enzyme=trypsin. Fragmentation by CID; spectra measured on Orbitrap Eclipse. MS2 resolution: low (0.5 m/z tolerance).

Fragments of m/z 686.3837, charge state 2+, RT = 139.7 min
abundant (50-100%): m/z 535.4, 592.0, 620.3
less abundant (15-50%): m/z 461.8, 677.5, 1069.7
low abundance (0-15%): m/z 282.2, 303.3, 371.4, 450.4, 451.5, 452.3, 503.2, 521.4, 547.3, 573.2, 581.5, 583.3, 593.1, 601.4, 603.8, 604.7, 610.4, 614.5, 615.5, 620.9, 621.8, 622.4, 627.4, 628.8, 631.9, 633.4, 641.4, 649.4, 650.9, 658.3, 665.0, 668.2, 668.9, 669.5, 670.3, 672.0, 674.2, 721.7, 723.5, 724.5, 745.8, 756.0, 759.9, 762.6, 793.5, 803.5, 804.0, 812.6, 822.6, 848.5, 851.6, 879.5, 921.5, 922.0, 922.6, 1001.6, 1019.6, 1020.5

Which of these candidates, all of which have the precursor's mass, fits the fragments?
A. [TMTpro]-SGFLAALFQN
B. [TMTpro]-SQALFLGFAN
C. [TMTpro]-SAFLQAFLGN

The peptide is [TMTpro]-SAFLQAFLGN (C). b and y ions matched in the spectrum: 3 for A, 3 for B and 10 for C.

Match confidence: 0.99
Peak annotations: 303.3 is y3, 450.4 is y4, 521.4 is y5, 649.4 is y6, 762.6 is y7, 610.4 is b3, 723.5 is b4, 851.6 is b5, 922.6 is b6, 1069.7 is b7, 677.5 is p-H2O^2, 724.5 is b4 13C